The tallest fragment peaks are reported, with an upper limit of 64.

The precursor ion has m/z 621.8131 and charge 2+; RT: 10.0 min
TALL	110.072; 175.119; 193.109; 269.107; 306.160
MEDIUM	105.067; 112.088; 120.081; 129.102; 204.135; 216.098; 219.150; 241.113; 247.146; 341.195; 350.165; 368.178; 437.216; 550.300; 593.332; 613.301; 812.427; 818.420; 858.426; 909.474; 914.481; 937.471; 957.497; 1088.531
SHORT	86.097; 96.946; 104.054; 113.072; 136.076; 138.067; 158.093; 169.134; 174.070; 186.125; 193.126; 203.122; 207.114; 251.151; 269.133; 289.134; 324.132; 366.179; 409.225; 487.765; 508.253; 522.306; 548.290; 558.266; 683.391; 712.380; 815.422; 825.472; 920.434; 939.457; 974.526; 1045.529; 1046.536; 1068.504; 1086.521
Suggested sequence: HMVGNRIEMR
Confidence: secure
Elemental formula: C50H87N19O14S2 | Precursor error: -0.4 ppm | Backbone bonds with an ion: 6 of 9 | From protein: Alginate export domain-containing protein (NITMOv2_4425, A0A0K2GIM6) | Measured neutral mass: 1241.612 Da
Fragment annotation:
* 86.097 = imm L/I
* 104.054 = imm M
* 110.072 = imm H
* 112.088 = imm R-NH3
* 158.093 = y1-NH3
* 175.119 = y1
* 241.113 = a2
* 269.107 = b2
* 289.134 = y2-NH3
* 306.160 = y2
* 350.165 = b3-H2O
* 368.178 = b3
* 487.765 = y8^2+
* 548.290 = y4
* 613.301 = precursor-NH3^2+
* 818.420 = y6
* 858.426 = y7-NH3
* 909.474 = a8
* 920.434 = b8-NH3
* 937.471 = b8
* 957.497 = y8-NH3
* 974.526 = y8
* 1068.504 = b9
* 1088.531 = y9-NH3

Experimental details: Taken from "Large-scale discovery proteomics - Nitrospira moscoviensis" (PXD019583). The sample comes from Nitrospira moscoviensis. Recorded for this sample: strain: M-1; genome: NZ_CP011801.1; material: cells; medium: NOB mineral salts medium with nitrite; setting: membrane bioreactor, steady state; extract: membrane protein fraction (DDM solubilised). Protease used: trypsin. MS used: Q Exactive.